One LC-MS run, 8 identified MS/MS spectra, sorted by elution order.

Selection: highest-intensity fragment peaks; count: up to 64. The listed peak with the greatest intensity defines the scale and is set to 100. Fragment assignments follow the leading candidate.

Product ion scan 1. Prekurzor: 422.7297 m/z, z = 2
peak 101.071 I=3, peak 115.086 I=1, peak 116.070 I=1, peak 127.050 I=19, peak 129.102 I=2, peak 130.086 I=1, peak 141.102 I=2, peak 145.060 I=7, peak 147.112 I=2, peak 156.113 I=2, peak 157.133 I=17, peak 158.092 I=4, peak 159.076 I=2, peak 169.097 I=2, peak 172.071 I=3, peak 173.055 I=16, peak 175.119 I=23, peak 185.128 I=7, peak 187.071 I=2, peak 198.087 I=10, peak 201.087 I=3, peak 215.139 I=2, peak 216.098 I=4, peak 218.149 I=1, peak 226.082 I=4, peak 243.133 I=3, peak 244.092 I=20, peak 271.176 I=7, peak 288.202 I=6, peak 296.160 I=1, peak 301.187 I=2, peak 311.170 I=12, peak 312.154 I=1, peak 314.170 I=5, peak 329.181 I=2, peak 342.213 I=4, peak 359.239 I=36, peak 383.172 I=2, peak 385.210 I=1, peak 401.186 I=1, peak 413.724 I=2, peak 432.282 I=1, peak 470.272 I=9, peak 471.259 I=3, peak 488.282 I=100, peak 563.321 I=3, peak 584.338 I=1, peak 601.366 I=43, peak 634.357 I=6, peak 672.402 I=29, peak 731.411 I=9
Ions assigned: {"145.06": "a2", "157.13": "internal AL-CO", "158.09": "y1-NH3", "159.08": "internal DA-CO", "173.06": "b2", "175.12": "y1", "185.13": "internal AL", "187.07": "internal DA", "201.09": "internal EA", "215.14": "internal LE-CO", "216.10": "a3", "226.08": "b3-H2O", "243.13": "internal LE", "244.09": "b3", "271.18": "y2-NH3", "288.20": "y2", "296.16": "internal ALE-H2O", "301.19": "y5²⁺", "314.17": "internal ALE", "342.21": "y3-NH3", "359.24": "y3", "385.21": "y7-H2O²⁺", "413.72": "precursor-H2O²⁺", "470.27": "y4-H2O", "471.26": "y4-NH3", "488.28": "y4", "584.34": "y5-NH3", "601.37": "y5", "672.40": "y6"}
Possible sequences:
  GDALEALR | 0.98

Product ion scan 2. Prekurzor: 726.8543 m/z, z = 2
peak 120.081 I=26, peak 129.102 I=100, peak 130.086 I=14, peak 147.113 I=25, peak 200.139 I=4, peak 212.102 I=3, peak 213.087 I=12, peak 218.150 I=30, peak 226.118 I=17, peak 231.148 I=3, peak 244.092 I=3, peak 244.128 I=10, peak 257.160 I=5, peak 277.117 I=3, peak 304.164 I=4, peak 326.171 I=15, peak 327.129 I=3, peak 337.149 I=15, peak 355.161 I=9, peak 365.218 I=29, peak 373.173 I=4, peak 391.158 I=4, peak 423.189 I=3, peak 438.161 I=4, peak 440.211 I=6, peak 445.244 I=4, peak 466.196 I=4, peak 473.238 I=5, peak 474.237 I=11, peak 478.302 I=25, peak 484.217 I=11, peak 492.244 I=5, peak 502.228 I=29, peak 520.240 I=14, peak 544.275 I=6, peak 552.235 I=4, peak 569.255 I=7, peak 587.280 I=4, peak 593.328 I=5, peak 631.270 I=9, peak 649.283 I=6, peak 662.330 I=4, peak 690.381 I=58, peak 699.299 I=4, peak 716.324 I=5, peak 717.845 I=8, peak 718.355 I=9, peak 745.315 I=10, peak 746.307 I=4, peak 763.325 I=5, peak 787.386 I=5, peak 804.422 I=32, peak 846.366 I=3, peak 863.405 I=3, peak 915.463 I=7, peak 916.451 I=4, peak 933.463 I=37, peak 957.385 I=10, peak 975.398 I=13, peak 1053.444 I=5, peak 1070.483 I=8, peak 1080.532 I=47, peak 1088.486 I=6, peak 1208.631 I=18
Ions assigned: {"120.08": "immonium F", "129.10": "y1-H2O", "130.09": "y1-NH3", "147.11": "y1", "200.14": "y2-H2O", "212.10": "internal NP", "213.09": "internal PD", "218.15": "y2", "244.09": "internal EN", "244.13": "internal DK", "277.12": "internal FE", "326.17": "internal PDL", "327.13": "internal NPD", "355.16": "b3-H2O", "365.22": "y3", "373.17": "b3", "391.16": "internal FEN", "440.21": "internal NPDL", "473.24": "internal PDLF", "478.30": "y4", "492.24": "a4", "502.23": "b4-H2O", "520.24": "b4", "544.28": "internal PDLFA", "593.33": "y5", "631.27": "b5-H2O", "649.28": "b5", "662.33": "y11²⁺", "690.38": "y6", "717.85": "precursor-H2O²⁺", "745.32": "b6-H2O", "763.33": "b6", "804.42": "y7", "915.46": "y8-H2O", "933.46": "y8", "957.39": "b8-H2O", "975.40": "b8", "1070.48": "b9-H2O", "1080.53": "y9", "1088.49": "b9", "1208.63": "y10"}
Possible sequences:
  EDKFENPDLFAK | 0.99

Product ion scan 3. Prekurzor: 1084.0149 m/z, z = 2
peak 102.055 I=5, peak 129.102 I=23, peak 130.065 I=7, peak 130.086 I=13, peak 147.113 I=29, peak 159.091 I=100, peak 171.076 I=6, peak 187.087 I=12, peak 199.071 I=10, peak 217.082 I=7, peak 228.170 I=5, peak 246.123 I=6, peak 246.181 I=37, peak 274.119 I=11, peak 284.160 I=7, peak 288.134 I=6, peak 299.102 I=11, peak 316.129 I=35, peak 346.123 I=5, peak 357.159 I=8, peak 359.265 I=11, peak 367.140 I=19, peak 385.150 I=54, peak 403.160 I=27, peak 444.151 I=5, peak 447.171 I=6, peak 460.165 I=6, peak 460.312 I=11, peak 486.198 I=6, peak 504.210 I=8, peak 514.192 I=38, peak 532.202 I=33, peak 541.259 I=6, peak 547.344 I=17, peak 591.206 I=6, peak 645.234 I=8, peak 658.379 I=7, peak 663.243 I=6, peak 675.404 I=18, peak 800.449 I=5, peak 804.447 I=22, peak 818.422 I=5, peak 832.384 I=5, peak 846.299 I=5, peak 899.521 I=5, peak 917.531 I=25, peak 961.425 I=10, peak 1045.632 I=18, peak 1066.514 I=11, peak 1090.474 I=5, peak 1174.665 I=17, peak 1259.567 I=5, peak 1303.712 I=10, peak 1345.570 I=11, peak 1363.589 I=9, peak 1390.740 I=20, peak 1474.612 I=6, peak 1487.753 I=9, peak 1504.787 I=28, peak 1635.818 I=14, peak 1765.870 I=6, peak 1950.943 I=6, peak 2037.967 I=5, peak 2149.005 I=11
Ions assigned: {"102.06": "a1", "129.10": "y1-H2O", "130.09": "y1-NH3", "147.11": "y1", "159.09": "immonium W", "199.07": "b2-H2O", "217.08": "b2", "228.17": "y2-H2O", "246.12": "internal SW-CO", "246.18": "y2", "274.12": "internal SW", "288.13": "internal WE-CO", "316.13": "internal WE", "346.12": "internal SEE", "359.27": "y3", "385.15": "b3-H2O", "403.16": "b3", "447.17": "internal WEM", "460.17": "internal NSEE", "460.31": "y4", "504.21": "a4", "514.19": "b4-H2O", "532.20": "b4", "547.34": "y5", "645.23": "b5-H2O", "658.38": "y6-NH3", "663.24": "b5", "675.40": "y6", "804.45": "y7", "818.42": "y14²⁺", "846.30": "b7-H2O", "899.52": "y8-H2O", "917.53": "y8", "961.43": "b16²⁺", "1045.63": "y9", "1174.67": "y10", "1303.71": "y11", "1345.57": "b11-H2O", "1363.59": "b11", "1390.74": "y12", "1474.61": "b12-H2O", "1487.75": "y13-NH3", "1504.79": "y13", "1635.82": "y14", "1950.94": "y16", "2037.97": "y17"}
Possible sequences:
  ESWEMNSEEKLEQSTIVK | 0.99

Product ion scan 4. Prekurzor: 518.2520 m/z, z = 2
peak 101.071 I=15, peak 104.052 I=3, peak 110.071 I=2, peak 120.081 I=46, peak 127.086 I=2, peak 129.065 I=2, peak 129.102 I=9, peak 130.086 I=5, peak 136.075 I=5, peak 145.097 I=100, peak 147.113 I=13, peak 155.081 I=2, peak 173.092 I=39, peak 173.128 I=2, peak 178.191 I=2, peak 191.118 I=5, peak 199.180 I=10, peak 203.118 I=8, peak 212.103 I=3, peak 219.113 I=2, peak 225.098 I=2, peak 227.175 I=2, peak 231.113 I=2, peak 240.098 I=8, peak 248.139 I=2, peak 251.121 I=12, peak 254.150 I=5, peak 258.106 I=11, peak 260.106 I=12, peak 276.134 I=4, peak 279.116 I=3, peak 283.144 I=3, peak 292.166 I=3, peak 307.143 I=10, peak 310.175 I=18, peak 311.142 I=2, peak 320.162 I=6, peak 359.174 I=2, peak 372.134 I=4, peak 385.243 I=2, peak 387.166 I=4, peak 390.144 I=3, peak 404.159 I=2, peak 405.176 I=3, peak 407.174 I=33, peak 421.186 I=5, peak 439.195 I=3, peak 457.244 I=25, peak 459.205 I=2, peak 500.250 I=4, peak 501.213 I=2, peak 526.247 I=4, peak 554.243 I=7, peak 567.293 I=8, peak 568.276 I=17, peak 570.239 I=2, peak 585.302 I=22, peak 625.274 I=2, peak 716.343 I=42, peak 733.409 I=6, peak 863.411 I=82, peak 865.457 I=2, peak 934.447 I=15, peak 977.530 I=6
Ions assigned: {"101.07": "immonium Q", "104.05": "immonium M", "120.08": "immonium F", "129.10": "y1-H2O", "130.09": "y1-NH3", "136.08": "immonium Y", "145.10": "a2", "147.11": "y1", "155.08": "b2-H2O", "173.09": "b2", "191.12": "internal AF-CO", "219.11": "internal AF", "248.14": "internal QF-CO", "251.12": "internal FM-CO", "260.11": "internal MQ", "276.13": "internal QF", "279.12": "internal FM", "283.14": "internal FY-CO", "292.17": "a3", "310.18": "y2", "311.14": "internal FY", "320.16": "b3", "407.17": "internal FMQ", "439.20": "internal QFY", "457.24": "y3", "554.24": "internal FMQF", "567.29": "y4-H2O", "568.28": "y4-NH3", "570.24": "internal MQFY", "585.30": "y4", "716.34": "y5", "863.41": "y6", "934.45": "y7"}
Possible sequences:
  TAFMQFYK | 0.99

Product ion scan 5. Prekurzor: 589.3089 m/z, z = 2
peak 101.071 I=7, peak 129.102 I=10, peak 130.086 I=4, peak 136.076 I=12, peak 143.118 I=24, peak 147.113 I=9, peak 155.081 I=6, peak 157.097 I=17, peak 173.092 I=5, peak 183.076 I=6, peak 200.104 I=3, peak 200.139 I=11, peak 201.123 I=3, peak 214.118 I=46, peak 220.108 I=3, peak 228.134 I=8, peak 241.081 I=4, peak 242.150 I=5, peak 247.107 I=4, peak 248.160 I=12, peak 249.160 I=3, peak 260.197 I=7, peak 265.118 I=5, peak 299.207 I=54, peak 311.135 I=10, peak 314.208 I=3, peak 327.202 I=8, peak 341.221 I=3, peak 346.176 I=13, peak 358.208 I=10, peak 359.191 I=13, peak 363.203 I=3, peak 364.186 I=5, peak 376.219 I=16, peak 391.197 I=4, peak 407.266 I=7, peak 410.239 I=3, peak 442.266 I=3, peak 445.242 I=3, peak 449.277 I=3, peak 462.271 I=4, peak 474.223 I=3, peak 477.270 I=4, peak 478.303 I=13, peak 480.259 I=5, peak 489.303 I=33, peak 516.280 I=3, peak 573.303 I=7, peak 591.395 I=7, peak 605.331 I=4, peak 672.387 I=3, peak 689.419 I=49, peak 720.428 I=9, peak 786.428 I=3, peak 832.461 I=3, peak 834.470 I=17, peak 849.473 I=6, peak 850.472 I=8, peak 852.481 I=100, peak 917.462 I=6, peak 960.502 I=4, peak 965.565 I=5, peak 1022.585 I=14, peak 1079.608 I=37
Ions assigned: {"101.07": "immonium Q", "129.10": "y1-H2O", "130.09": "y1-NH3", "147.11": "y1", "173.09": "a2", "183.08": "b2-H2O", "260.20": "y2", "311.14": "b3-H2O", "407.27": "y3", "478.30": "y4", "480.26": "y8-H2O²⁺", "516.28": "y9-NH3²⁺", "720.43": "y6", "849.47": "y7", "960.50": "y8-NH3"}
Possible sequences:
  EAQEEIAFLK | 0.90
Likely also present: VGGIYTVLQTK (2+), giving b2 157.10, b3 214.12, y2 248.16, b4 327.20, y3 376.22, y4 489.30, y6 689.42, y7 852.48, y8 965.57, y9 1022.59, y10 1079.61

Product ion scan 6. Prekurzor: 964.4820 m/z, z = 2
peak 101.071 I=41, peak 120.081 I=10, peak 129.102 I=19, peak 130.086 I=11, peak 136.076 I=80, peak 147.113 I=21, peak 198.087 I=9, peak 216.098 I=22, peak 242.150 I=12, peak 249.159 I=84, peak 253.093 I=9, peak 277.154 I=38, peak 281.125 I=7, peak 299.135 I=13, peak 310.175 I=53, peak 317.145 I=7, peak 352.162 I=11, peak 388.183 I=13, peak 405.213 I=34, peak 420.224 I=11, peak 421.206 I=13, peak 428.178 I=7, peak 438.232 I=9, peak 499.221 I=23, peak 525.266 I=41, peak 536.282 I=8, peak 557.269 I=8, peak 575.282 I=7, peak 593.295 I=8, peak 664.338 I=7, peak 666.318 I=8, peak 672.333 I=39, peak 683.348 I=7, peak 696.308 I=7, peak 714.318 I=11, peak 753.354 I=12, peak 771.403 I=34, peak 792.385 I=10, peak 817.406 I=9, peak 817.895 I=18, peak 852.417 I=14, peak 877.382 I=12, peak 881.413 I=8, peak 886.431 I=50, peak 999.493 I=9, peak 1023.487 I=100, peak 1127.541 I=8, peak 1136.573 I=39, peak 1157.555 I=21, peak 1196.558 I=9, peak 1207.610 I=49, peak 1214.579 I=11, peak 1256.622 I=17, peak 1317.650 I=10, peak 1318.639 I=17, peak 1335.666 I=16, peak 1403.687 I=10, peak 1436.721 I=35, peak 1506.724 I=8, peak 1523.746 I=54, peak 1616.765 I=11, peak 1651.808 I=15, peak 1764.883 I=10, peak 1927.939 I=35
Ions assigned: {"101.07": "immonium Q", "120.08": "immonium F", "129.10": "y1-H2O", "130.09": "y1-NH3", "136.08": "immonium Y", "147.11": "y1", "198.09": "internal QS-H2O", "216.10": "internal QS", "242.15": "internal LQ", "249.16": "a2", "253.09": "internal HD", "277.15": "b2", "299.14": "internal QST-H2O", "310.18": "y2", "317.15": "internal QST", "352.16": "internal HDV", "388.18": "b3-NH3", "405.21": "b3", "420.22": "y3-H2O", "421.21": "y3-NH3", "438.23": "y3", "525.27": "y4", "575.28": "b5-H2O", "593.30": "b5", "672.33": "y5", "771.40": "y6", "792.39": "b7", "817.41": "y14-H2O²⁺", "817.90": "y14-NH3²⁺", "886.43": "y7", "1023.49": "y8", "1136.57": "y9", "1157.56": "b10", "1207.61": "y10", "1256.62": "b11", "1317.65": "y11-H2O", "1318.64": "y11-NH3", "1335.67": "y11", "1403.69": "b12", "1436.72": "y12", "1506.72": "y13-NH3", "1523.75": "y13", "1651.81": "y14", "1764.88": "y15", "1927.94": "precursor"}
Possible sequences:
  YLQSTQAIHDVFSQYK | 0.99

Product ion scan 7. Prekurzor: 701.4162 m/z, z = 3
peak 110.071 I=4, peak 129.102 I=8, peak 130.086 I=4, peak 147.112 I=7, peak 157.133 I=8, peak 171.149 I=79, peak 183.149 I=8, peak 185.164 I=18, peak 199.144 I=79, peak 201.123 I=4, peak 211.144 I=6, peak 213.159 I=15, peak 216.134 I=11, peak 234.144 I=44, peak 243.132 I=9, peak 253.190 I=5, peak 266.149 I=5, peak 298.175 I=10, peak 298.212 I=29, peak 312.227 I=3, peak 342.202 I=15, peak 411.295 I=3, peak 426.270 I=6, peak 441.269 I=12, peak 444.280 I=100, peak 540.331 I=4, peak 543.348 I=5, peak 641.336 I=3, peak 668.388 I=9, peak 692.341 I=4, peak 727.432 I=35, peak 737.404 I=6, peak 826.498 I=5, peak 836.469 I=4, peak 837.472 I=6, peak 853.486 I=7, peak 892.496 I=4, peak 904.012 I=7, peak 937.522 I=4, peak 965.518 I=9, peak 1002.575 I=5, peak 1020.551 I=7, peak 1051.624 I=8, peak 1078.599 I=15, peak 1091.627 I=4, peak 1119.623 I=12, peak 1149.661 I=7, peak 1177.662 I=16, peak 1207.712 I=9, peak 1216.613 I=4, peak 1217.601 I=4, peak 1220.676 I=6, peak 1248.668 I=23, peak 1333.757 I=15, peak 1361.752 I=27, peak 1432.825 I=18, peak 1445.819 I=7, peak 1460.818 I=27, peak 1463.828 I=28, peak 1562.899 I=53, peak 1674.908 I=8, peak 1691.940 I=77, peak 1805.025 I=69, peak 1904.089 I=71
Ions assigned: {"129.10": "y1-H2O", "130.09": "y1-NH3", "147.11": "y1", "171.15": "a2", "183.15": "internal PI-CO", "185.16": "internal VL-CO", "199.14": "b2", "201.12": "internal IS", "211.14": "internal PI", "213.16": "internal VL", "216.13": "y2-H2O", "234.14": "y2", "243.13": "internal LE", "298.18": "internal PIS", "298.21": "b3", "312.23": "internal VVL", "342.20": "internal VLE", "411.30": "b4", "426.27": "y4-H2O", "441.27": "internal VVLE", "444.28": "y4", "543.35": "y5", "668.39": "y12²⁺", "727.43": "y7", "826.50": "y8", "837.47": "y15-H2O²⁺", "1051.62": "b9", "1207.71": "y11", "1445.82": "y13-H2O", "1463.83": "y13", "1562.90": "y14", "1674.91": "y15-NH3", "1691.94": "y15", "1805.03": "y16", "1904.09": "y17"}
Possible sequences:
  VVVLEVQQRPQVPSVPISK | 0.99

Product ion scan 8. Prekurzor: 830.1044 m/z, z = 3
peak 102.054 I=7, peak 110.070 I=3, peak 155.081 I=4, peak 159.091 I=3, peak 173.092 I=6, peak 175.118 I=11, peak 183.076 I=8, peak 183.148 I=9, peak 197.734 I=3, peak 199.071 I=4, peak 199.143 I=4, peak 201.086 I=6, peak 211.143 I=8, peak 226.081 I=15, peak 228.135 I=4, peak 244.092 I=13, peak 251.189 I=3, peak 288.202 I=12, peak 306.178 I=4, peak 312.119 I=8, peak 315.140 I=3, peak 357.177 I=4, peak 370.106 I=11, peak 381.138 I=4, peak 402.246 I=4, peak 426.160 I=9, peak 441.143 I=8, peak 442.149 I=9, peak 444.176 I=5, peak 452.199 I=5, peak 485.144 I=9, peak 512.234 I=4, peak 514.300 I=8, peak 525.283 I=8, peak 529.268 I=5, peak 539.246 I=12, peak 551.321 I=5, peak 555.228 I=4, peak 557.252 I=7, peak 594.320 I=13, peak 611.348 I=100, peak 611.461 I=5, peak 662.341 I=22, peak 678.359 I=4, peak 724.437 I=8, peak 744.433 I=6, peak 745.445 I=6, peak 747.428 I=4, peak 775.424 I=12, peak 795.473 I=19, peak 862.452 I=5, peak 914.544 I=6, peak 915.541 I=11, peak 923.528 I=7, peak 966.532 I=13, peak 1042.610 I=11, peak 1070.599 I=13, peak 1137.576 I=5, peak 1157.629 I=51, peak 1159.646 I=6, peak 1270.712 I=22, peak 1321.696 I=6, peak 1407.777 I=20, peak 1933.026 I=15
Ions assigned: {"102.05": "a1", "110.07": "immonium H", "159.09": "immonium W", "173.09": "a2", "175.12": "y1", "183.08": "b2-H2O", "183.15": "internal LP-CO", "201.09": "b2", "211.14": "internal LP", "226.08": "internal EN-H2O", "228.14": "internal NL", "244.09": "internal EN", "288.20": "y2", "306.18": "y5²⁺", "312.12": "b3-H2O", "357.18": "internal ENL", "426.16": "b4-H2O", "444.18": "b4", "514.30": "y4", "525.28": "internal PLWQ", "539.25": "b5-H2O", "557.25": "b5", "594.32": "y5-NH3", "611.35": "y5", "662.34": "internal PLWQH", "724.44": "y6", "775.42": "internal PLWQHI", "795.47": "y7", "923.53": "y8", "966.53": "y16²⁺", "1070.60": "y9", "1157.63": "y10", "1270.71": "y11", "1407.78": "y12"}
Possible sequences:
  EAENLPLWQHISFQALPPELR | 0.99

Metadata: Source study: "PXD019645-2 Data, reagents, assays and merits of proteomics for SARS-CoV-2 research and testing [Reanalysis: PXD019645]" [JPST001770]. Protease: trypsin. Recorded on Orbitrap Fusion Lumos.